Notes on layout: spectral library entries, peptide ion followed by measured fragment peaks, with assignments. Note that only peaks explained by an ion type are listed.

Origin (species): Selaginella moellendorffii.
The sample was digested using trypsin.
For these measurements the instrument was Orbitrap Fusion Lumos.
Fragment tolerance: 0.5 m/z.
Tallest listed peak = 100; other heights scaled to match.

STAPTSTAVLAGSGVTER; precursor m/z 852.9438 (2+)
561.6	28	y5
648.7	22	y6
705.6	76	y7
706.5	19	y7 iso1
723.9	100	y15++
759.3	43	y16++
776.7	63	y8
777.6	35	y8 iso1
816.5	17	b9
844.4	47	prec-H2O++
889.7	40	y9
890.7	27	y9 iso1
988.8	28	y10
1000.7	20	b11
1059.7	20	y11
P(correct): 0.99